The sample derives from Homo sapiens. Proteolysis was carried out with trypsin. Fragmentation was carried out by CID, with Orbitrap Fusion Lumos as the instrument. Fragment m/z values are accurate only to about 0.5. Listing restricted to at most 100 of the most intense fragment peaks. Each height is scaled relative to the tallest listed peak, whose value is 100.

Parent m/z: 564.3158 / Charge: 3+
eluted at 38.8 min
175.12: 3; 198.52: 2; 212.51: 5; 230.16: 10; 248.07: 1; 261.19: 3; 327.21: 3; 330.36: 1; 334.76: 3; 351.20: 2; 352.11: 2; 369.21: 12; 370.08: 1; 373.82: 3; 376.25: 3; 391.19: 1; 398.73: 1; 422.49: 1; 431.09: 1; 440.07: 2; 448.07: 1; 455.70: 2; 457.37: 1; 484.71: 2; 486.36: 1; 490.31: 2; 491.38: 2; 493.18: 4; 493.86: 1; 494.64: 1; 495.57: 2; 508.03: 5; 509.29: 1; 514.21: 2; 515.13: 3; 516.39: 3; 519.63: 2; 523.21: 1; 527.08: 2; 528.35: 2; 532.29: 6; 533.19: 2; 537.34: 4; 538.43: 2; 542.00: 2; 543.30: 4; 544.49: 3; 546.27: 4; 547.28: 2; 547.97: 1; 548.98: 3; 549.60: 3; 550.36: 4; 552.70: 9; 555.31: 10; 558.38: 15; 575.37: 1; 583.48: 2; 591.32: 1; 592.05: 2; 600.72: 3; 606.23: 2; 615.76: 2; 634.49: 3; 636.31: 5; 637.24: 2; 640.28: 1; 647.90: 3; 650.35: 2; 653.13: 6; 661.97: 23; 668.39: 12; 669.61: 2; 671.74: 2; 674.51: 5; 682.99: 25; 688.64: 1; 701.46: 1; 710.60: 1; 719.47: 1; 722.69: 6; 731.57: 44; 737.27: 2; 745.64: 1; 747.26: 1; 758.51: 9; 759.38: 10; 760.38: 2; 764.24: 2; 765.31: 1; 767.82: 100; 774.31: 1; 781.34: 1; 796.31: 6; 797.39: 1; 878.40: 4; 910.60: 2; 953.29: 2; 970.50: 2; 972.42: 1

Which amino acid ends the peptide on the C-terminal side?
It is arginine (R).

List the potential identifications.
{"[+229.1629]-PPPFQNQQRPPR": "almost certain"}

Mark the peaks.
| m/z | ion |
|---|---|
| 175.12 | y1 |
| 369.21 | y3 |
| 634.49 | y10++ |
| 682.99 | y11++ |
| 668.39 | b4 |
| 796.31 | b5 |
| 661.97 | b9++ |
| 759.38 | b11++ |
| 636.31 | y5-NH3 |
| 493.18 | a3 |
| 558.38 | p-H2O+++ |
| 370.08 | y3 13C |
| 637.24 | y5-NH3 13C |
| 797.39 | b5 13C |

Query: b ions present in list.
b4, b5, b9 and b11.

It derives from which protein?
Proline-rich protein 4 (PRR4, Q16378), residues 85 to 96.